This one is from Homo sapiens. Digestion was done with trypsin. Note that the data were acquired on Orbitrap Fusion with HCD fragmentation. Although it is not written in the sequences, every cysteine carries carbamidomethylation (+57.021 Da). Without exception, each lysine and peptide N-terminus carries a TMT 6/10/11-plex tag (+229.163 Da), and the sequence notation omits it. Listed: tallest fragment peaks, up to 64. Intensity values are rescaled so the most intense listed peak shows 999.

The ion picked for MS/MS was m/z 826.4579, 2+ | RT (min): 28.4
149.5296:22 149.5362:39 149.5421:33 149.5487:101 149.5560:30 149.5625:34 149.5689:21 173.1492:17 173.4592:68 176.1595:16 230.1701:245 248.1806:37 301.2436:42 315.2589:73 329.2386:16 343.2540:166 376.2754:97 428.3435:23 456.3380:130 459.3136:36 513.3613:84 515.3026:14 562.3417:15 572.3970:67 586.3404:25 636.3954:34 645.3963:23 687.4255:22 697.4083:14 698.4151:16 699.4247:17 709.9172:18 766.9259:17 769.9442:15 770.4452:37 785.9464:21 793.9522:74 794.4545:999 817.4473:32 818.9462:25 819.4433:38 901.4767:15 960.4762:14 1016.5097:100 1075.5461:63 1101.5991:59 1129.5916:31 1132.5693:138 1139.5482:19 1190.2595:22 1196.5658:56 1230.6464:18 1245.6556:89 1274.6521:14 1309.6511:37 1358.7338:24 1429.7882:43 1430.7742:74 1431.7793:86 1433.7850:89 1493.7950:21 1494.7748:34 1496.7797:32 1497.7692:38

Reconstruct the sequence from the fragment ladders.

Precursor m/z = 826.4579, charge = 2+, neutral mass = 1650.901 Da.

y series, read from the C-terminus, beginning at water plus a proton (19.018):
y1 376.2754: +357.2576 = K(+229.16)
y3 636.3954: +260.1200 = a gap that fits L/I + M(+15.99), or P + Y (order open)
y(n) 1139.5482: +503.1528 = a gap, left open
y(n) 1196.5658: +57.0176 = G
y(n) 1309.6511: +113.0853 = L/I
Mass difference, last y ion to MH+: 342.26 = L/I with the terminal +229.16

b ladder from the N-terminus, baseline proton = 1.007:
b1 343.2540: +342.2467 = L/I with the terminal +229.16
b2 456.3380: +113.0840 = L/I
b3 513.3613: +57.0233 = G
b5 770.4452: +257.0839 = a gap that fits C(+57.02) + P, or E + Q (order open)
b6 901.4767: +131.0315 = M
b7 1016.5097: +115.0330 = D
b8 1129.5916: +113.0819 = L/I
From the end of the b ladder to the whole peptide (MH+, less water): 504.31 = a gap that fits F + K(+229.16), or K(+229.16) + M(+15.99) (order open)

Given the precursor mass, the b ion at 1129.5916 and the y ion at 376.2754 break bonds that are 147.05 apart: M(+15.99)

From these steps alone: LLG[257.0839]MDLM(ox)K. Each L may be isoleucine.

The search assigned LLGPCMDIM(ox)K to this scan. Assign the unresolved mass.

PC(cam) weighs 257.083, for the gap of 257.0839.
The whole peptide comes to 1650.891 Da, against 1650.901 measured.

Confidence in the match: high
Annotated peaks: y(1) (376.2754) | y(3) (636.3954) | y(7) (1139.5482) | y(8) (1196.5658) | y(9) (1309.6511) | b(1) (343.2540) | b(2) (456.3380) | b(3) (513.3613) | b(5) (770.4452) | b(6) (901.4767) | b(7) (1016.5097) | b(8) (1129.5916) | y(2)-CH4SO (459.3136) | y(3)-CH4SO (572.3970) | y(4)-CH4SO (687.4255) | y(7)-CH4SO (1075.5461) | y(8)-CH4SO (1132.5693) | y(9)-CH4SO (1245.6556) | a(1) (315.2589) | a(2) (428.3435) | a(8) (1101.5991) | prec-CH4SO++ (794.4545) | prec-H2O++ (817.4473) | whole tag (230.1701)